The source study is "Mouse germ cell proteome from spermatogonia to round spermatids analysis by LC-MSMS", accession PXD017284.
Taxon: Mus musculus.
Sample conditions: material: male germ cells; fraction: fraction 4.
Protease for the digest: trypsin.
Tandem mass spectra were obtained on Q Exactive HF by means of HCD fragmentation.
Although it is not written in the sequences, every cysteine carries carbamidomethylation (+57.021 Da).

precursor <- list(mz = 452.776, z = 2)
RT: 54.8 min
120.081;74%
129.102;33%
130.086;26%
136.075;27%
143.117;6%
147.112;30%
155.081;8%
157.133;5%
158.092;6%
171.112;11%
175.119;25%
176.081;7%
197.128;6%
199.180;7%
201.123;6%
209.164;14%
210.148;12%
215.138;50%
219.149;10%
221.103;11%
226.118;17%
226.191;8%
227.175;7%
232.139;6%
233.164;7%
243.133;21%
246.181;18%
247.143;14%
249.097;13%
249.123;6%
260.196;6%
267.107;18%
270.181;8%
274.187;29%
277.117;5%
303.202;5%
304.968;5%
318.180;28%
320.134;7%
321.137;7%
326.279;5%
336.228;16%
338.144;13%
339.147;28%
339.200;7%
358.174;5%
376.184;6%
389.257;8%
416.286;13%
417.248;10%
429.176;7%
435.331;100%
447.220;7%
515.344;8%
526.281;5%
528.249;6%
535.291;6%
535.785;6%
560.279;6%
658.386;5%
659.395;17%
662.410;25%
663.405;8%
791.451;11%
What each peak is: y_1 +K = 147.11, y_2 +V = 246.18, y_4 +AV = 416.29, b_2 +LE = 243.13, y_1-H2O = 129.10, y_1-NH3 = 130.09, a_2 = 215.14, VAV internal = 270.18, FVA internal = 318.18, EFV-H2O internal = 358.17, EFV internal = 376.18, FVAV internal = 417.25, EFVA internal = 447.22, Imm-F = 120.08
Interpretation: LEFVAVVK, probability 98%
Formula: C44H73N9O11
Theoretical neutral mass: 903.5430 Da
Intensity explained: 35%
Measured neutral mass: 903.537 Da
Order not shown by the fragments: L1-E2, F3-V4, A5-V6